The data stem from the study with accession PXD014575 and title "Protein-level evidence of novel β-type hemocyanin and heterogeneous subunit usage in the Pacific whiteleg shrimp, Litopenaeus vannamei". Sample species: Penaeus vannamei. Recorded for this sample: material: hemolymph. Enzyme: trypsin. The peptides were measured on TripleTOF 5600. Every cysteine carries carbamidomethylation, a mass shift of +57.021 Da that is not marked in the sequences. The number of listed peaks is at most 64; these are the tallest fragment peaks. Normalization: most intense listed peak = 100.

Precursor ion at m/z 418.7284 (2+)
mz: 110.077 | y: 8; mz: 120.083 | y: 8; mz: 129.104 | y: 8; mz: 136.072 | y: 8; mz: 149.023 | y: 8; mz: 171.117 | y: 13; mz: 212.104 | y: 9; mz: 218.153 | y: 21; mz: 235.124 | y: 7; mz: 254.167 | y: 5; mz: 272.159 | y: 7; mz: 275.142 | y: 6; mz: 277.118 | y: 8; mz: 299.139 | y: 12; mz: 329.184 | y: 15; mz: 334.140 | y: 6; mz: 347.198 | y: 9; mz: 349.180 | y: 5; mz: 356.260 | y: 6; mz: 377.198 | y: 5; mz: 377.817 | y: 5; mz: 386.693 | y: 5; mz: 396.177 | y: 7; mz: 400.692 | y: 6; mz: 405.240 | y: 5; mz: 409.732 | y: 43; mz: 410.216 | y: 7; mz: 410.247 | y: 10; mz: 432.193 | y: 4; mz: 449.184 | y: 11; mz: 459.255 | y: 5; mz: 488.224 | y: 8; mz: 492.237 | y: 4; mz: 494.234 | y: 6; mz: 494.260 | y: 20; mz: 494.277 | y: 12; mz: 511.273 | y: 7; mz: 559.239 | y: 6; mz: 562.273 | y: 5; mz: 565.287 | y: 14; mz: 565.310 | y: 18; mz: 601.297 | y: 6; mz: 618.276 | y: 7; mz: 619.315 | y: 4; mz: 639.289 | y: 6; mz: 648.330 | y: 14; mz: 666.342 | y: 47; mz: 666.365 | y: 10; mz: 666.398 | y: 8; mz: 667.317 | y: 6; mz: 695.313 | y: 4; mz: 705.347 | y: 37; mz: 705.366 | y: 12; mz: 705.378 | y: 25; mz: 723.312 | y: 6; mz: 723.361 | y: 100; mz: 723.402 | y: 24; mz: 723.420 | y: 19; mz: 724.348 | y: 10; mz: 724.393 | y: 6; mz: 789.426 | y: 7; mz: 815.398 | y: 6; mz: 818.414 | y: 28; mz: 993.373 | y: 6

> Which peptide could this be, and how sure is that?
IGTAFEAK (confidence 0.99)

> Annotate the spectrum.
120.083 imm F, 218.153 y2, 272.159 b3, 277.118 int. FE, 329.184 y3-H2O, 347.198 y3, 409.732 precursor-H2O^2+, 410.216 precursor-NH3^2+, 494.260 y4, 565.287 y5, 601.297 b6-H2O, 619.315 b6, 648.330 y6-H2O, 666.342 y6, 705.347 y7-H2O, 723.361 y7

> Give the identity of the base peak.
Ion: y7. m/z: 723.361. Corresponds to the last 7 residues (GTAFEAK), charge 1+.